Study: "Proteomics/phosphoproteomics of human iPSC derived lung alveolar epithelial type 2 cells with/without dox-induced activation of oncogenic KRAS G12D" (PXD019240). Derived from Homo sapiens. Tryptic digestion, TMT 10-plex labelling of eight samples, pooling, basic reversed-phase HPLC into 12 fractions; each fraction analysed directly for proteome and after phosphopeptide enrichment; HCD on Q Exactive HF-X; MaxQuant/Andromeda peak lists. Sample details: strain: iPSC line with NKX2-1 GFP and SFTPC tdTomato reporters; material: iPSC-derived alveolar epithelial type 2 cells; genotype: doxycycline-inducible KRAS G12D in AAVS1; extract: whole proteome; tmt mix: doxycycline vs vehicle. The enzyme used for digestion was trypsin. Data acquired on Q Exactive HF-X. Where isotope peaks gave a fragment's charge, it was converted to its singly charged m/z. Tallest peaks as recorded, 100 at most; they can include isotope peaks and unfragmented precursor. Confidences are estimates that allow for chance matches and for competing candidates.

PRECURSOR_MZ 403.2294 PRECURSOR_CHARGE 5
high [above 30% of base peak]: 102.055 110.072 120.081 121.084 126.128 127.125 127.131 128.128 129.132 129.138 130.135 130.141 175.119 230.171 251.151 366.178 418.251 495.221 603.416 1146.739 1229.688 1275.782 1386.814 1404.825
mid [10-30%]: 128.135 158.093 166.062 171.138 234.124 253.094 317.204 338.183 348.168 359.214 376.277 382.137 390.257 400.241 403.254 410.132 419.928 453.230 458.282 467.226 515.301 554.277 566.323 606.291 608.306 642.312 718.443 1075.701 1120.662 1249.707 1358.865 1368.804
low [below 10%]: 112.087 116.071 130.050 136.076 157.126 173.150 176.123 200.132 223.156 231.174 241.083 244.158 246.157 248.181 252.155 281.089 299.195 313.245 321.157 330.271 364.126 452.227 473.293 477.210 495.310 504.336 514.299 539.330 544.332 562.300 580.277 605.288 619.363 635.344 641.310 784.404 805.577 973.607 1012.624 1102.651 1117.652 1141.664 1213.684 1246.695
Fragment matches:
175.119: y1 +R
246.157: y2 +A
603.416: y3 +K(+229.16)
718.443: y4 +D
1075.701: y5 +K(+229.16)
1146.739: y6 +A
1275.782: y7 +E
1404.825: y8 +E
251.151: b2 +LH
366.178: b3 +D
495.221: b4 +E
608.306: b5 +L
158.093: y1-NH3
1386.814: y8-H2O
348.168: b3-H2O
477.210: b4-H2O
223.156: a2
338.183: a3
467.226: a4
253.094: internal-HD
364.126: internal-HDE-H2O
382.137: internal-HDE
473.293: internal-K(+229.16)D
544.332: internal-AK(+229.16)D
102.055: imm(E)
110.072: imm(H)
112.087: imm(R-NH3)
230.171: tag ion
126.128: reporter
127.125: reporter
127.131: reporter
128.128: reporter
128.135: reporter
129.132: reporter
129.138: reporter
130.135: reporter
130.141: reporter
176.123: y1 iso1
231.174: tag ion iso1
252.155: b2 iso1
Putative peptide: LHDELEEAK(+229.16)DK(+229.16)AR (firm)
Molecular formula: C81[13C]8H148N22[15N]2O28
Precursor mass error: +0.1 ppm
Explained intensity: 60%
Backbone bonds with an ion: 11 of 12
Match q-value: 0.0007
Neutral mass: 2011.111 Da
Order not fixed by the main ion series: L1-H2